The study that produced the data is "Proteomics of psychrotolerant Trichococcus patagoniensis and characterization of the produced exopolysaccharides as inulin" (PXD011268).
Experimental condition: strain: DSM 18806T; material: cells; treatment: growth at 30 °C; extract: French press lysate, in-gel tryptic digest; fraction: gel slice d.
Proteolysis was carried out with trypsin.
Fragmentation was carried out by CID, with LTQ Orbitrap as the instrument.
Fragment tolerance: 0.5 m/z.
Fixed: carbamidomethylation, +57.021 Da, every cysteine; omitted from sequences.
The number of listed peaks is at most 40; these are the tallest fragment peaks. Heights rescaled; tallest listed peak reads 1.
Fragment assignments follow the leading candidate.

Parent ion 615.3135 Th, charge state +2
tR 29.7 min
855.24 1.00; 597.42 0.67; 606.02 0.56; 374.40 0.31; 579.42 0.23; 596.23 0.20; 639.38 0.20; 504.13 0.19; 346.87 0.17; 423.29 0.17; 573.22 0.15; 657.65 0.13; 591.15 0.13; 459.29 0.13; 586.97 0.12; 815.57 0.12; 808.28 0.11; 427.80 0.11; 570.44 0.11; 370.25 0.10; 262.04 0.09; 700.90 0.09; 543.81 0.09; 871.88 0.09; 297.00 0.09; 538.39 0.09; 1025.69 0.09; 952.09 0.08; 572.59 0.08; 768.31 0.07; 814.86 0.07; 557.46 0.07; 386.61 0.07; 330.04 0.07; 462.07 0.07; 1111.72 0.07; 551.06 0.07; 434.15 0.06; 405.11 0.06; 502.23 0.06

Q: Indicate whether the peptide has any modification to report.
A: The answer is no.

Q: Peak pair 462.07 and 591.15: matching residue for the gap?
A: The difference is 129.08, which corresponds to glutamate (E), residue mass 129.04.

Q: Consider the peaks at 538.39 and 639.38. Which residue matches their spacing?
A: With a residue mass of 101.05, threonine (T) matches the gap of 100.99.

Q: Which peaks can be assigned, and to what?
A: 538.39 y(4); 639.38 y(5) +T; 768.31 y(6) +E; 586.97 y(10)++; 262.04 b(3) +GFG; 462.07 b(5) +IS; 591.15 b(6) +E; 504.13 y(9)-H2O++; 573.22 b(6)-H2O; 434.15 a(5); 855.24 y(7) or b(8); 606.02 precursor-H2O++

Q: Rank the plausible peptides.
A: GFGISETYTVR
Probability correct: 99%
Alternative assignments: nothing close

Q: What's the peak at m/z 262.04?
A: m/z 262.04 corresponds to b(3), i.e. the first 3 residues (GFG), charge 1+.